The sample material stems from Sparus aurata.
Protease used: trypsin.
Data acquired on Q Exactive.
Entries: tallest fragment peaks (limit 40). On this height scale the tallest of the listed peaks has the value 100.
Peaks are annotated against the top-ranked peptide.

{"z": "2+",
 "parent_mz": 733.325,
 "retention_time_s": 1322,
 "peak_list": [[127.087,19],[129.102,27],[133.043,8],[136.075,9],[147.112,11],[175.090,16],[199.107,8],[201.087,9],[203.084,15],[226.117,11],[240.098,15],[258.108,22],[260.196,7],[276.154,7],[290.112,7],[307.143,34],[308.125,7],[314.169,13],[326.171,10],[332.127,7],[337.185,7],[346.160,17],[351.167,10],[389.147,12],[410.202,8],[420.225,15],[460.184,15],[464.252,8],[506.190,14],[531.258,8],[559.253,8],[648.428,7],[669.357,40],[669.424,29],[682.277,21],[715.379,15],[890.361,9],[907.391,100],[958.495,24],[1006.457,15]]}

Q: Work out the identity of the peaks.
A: y(1) (147.11), y(6) (682.28), y(8) (907.39), y(9) (1006.46), b(2) (203.08), b(3) (332.13), b(4) (460.18), b(5) (559.25), y(1)-H2O (129.10), y(8)-NH3 (890.36), a(2) (175.09), a(5) (531.26), int MEQ (389.15), immonium C(cam) (133.04)

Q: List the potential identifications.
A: {"AMEQVPQC(+57.02)SSNSK": "high, 99%"}

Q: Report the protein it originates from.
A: Solute carrier family 4 member 1 adaptor protein (slc4a1ap, A0A671XXQ1), residues 725 to 737.